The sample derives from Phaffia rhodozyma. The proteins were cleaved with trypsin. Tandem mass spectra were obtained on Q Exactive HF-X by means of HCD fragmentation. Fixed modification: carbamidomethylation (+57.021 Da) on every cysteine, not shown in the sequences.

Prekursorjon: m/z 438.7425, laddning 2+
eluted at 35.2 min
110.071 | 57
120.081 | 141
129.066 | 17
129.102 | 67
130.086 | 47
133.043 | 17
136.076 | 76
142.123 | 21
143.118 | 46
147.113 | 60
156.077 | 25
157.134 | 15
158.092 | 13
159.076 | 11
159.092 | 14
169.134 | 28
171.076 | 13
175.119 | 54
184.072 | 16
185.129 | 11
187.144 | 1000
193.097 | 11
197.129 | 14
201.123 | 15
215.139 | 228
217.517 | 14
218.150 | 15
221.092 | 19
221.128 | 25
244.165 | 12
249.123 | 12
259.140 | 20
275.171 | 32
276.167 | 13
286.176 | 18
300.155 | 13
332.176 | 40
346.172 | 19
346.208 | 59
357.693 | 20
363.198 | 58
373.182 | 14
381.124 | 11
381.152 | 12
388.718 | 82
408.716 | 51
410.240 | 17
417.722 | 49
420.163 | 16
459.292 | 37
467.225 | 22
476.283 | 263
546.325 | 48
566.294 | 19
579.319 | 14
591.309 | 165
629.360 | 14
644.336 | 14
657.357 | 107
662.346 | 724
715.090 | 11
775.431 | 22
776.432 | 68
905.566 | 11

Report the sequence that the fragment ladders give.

Precursor m/z = 438.7425, charge = 2+, neutral mass = 875.470 Da.

y ions: C-terminus first, starting mass water plus a proton (19.018):
y1 175.119: +156.101 = R
y2 276.167: +101.048 = T
y3 363.198: +87.031 = S
y4 476.283: +113.085 = L/I
y5 591.309: +115.026 = D
y6 662.346: +71.037 = A
y7 775.431: +113.085 = L/I
Between the last y ion and the whole peptide (MH+): 101.05 = T

Reading from the N-terminal end, the b series starts at a proton (1.007):
b2 215.139: +214.132 = a mass that would fit L/I + T
b3 286.176: +71.037 = A

The peptide assignment is TLADLSTR, for which the calculated mass is 875.471 Da. The steps do not tell L from I, so the letters chosen there are not shown by the ladders.

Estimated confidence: 0.99
Ion assignments: 157.134 -> internal LA-CO; 158.092 -> y1-NH3+; 175.119 -> y1+; 185.129 -> internal LA; 187.144 -> a2+; 197.129 -> b2-H2O+; 201.123 -> internal LS; 215.139 -> b2+; 259.140 -> y2-NH3+; 276.167 -> y2+; 286.176 -> b3+; 300.155 -> internal LAD; 346.172 -> y3-NH3+; 363.198 -> y3+; 476.283 -> y4+; 591.309 -> y5+; 644.336 -> y6-H2O+; 662.346 -> y6+; 775.431 -> y7+